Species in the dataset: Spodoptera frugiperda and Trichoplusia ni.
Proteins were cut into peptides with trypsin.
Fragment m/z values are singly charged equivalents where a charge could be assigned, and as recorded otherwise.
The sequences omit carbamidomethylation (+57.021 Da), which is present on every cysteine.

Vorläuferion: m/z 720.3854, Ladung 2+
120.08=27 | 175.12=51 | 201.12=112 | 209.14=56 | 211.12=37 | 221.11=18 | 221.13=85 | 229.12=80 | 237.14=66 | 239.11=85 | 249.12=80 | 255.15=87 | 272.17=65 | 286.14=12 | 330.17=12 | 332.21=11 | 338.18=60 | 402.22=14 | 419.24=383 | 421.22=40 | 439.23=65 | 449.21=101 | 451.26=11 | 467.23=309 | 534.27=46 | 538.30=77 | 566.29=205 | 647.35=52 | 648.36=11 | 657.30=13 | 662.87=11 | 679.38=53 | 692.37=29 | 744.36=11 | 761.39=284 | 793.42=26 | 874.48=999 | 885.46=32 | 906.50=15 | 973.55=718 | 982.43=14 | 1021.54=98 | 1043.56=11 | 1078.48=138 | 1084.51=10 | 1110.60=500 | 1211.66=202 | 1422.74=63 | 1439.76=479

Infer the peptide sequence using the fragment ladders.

The neutral mass of the precursor (m/z 720.3854, 2+) is 1438.756 Da.

For the y series, read from the C-terminus and start from water plus a proton (19.018):
y1 175.12: +156.10 = R
y2 272.17: +97.05 = P
y3 419.24: +147.07 = F
y4 534.27: +115.03 = D
y5 647.35: +113.08 = L/I
y6 761.39: +114.04 = N
y7 874.48: +113.09 = L/I
y8 973.55: +99.07 = V
y9 1110.60: +137.05 = H
y10 1211.66: +101.06 = T
End of the y ladder to MH+: 228.10 = a gap (could be D + L/I, or E + V, or M + P, or N + N, in either order)

From the N-terminus, the b series, with one proton (1.007) as its origin:
b2 229.12: +228.11 = a gap (could be D + L/I, or E + V, or M + P, in either order)
b3 330.17: +101.05 = T
b4 467.23: +137.06 = H
b5 566.29: +99.06 = V
b6 679.38: +113.09 = L/I
b7 793.42: +114.04 = N
b8 906.50: +113.08 = L/I
b9 1021.54: +115.04 = D
Delta mass, final b ion to full peptide (MH+ minus water): 400.21 = an unread stretch

Sequence with mass gaps: <gap 228.11>THVLNLDFPR. L is written for L/I.

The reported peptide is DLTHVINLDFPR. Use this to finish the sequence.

228.11 Da is DL, whose residues add up to 228.111.
Total: 1438.757 Da calculated, 1438.756 Da from the precursor.

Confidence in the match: 99%
Explained peaks:
mz,ion
175.12,y1 +R
272.17,y2 +P
419.24,y3 +F
534.27,y4 +D
647.35,y5 +L
761.39,y6 +N
874.48,y7 +I
973.55,y8 +V
1110.60,y9 +H
1211.66,y10 +T
662.87,y11^2 +L
229.12,b2 +DL
330.17,b3 +T
467.23,b4 +H
566.29,b5 +V
679.38,b6 +I
793.42,b7 +N
906.50,b8 +L
1021.54,b9 +D
255.15,y2-NH3
402.22,y3-NH3
744.36,y6-NH3
449.21,b4-H2O
201.12,a2
439.23,a4
538.30,a5
1439.76,p
209.14,int. HV-CO
211.12,int. TH-CO
221.11,int. TH-H2O
237.14,int. HV
239.11,int. TH
338.18,int. THV
120.08,imm(F)